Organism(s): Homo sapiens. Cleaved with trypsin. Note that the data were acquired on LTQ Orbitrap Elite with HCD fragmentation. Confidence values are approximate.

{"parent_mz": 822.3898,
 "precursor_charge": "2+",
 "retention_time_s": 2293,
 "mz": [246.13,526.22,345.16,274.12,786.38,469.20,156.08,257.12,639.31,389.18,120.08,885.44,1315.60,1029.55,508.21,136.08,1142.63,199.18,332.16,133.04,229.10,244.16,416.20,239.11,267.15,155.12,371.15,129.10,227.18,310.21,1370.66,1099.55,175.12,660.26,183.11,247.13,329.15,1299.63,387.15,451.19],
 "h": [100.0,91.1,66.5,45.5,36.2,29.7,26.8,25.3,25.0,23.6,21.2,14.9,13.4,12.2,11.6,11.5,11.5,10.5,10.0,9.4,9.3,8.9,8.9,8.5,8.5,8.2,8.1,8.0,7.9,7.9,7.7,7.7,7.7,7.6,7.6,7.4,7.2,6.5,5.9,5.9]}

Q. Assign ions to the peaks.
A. 120.08 is imm. F; 133.04 is a1; 156.08 is y1; 239.11 is y2-H2O; 246.13 is a2; 257.12 is y2; 274.12 is b2; 345.16 is b3; 371.15 is GPDT internal; 387.15 is AAED internal; 416.20 is b4; 451.19 is y4-H2O; 469.20 is y4; 508.21 is y5-H2O; 526.22 is y5; 639.31 is y6; 660.26 is b6; 786.38 is y7; 885.44 is y8; 1099.55 is y10; 1299.63 is y12; 1370.66 is y13

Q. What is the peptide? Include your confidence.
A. C(+57.02)LAAEDVVFIGPDTH (very strong)

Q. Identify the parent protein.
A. Propionyl-CoA carboxylase alpha chain, mitochondrial (PCCA, P05165), residues 155 to 169.

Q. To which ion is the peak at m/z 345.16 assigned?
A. Peak at m/z 345.16, assigned b3: the first 3 residues (CLA), charge 1+.

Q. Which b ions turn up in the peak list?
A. b2, b3, b4 and b6.

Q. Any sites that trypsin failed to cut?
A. Count: 0.